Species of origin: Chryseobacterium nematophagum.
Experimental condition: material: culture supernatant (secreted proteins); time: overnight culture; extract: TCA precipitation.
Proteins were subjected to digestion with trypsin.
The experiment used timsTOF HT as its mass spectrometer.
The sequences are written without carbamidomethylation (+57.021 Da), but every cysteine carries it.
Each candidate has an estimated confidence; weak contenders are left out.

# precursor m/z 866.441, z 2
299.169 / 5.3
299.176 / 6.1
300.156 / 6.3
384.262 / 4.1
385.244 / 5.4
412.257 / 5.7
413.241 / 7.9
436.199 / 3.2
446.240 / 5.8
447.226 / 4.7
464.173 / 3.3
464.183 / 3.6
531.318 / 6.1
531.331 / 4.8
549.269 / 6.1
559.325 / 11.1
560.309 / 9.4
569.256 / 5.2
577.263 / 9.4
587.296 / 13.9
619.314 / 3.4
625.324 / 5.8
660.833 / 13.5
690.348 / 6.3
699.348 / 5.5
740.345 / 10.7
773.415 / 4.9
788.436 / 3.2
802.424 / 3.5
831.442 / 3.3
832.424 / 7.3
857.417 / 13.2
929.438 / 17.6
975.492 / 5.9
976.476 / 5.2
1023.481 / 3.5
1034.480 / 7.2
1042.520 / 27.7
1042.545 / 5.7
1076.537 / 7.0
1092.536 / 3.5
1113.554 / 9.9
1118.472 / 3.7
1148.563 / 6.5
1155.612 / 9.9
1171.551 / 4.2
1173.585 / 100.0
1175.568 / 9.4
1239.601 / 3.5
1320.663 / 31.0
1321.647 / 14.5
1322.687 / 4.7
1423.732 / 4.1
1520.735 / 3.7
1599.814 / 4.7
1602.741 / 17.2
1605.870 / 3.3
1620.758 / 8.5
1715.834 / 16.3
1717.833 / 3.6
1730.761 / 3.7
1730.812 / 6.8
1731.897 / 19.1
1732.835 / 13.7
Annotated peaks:
ion	m/z
y5	699.35
y7	929.44
y8	1042.52
y9	1155.61
b5	577.26
b6	690.35
a5	549.27
First choice: ANYDLILETNQYFK, probability 90%
Mods: none; Elemental formula: C80H118N18O25; Calculated mass: 1730.8516 Da; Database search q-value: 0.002; From protein: MarR family transcriptional regulator (D1631_10855, A0A3M7THM9); Residues: 182-195; Organism: Chryseobacterium nematophagum; Observed mass: 1730.867 Da; Residues the ladder does not order: A1-L5, E8-T9, N10-K14
Apparently also in the isolation window: ANLIFPTGSPSWSNIK/2 at m/z 866.46, with b4 412.26, b5 559.33, y7 831.44, y9 975.49, y10 1076.54, y12 1320.66